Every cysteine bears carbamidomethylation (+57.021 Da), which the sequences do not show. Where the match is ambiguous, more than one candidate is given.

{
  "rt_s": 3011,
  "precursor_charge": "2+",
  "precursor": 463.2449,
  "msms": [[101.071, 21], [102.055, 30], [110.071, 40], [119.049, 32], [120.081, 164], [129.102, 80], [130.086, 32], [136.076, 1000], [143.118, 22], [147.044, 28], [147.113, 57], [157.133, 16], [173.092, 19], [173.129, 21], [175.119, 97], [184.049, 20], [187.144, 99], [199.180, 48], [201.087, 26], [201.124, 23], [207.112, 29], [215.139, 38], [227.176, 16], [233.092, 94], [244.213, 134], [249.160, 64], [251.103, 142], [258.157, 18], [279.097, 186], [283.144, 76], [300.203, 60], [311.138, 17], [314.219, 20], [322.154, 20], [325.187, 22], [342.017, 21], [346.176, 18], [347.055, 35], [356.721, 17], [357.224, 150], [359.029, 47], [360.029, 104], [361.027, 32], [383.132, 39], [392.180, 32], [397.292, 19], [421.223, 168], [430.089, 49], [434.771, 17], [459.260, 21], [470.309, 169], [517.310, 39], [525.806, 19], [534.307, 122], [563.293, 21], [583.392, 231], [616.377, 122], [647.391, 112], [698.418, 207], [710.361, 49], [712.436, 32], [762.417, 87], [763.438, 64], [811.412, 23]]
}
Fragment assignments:
136.076  Imm-Y
175.119  y(1)+
199.180  internal-LI-CO
227.176  internal-LI
251.103  a(2)+
258.157  y(2)-CH4SO+
279.097  b(2)+
322.154  y(2)+
357.224  y(3)-CH4SO+
392.180  b(3)+
421.223  y(3)+
470.309  y(4)-CH4SO+
534.307  y(4)+
583.392  y(5)-CH4SO+
647.391  y(5)+
698.418  y(6)-CH4SO+
762.417  y(6)+
Top candidate: YDLIVM[Oxidation]R
Confidence: 0.99
Elemental formula: C41H68N10O12S | Theoretical neutral mass: 924.4739 Da | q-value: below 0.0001 | Protein: V-type proton ATPase subunit C (EHI_092600, C4LV20) | Observed mass: 924.475 Da | Order taken from the database: none

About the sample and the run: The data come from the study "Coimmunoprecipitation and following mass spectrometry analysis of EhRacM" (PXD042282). Taxon: Entamoeba histolytica HM-1:IMSS. Conditions of this sample: strain: HM-1:IMSS; material: trophozoites; genotype: HA-EhRacM overexpression; treatment: DSP crosslinking; medium: BIS medium; extract: anti-HA co-immunoprecipitation eluate. Proteolysis was carried out with trypsin. Instrument | Orbitrap Fusion Lumos.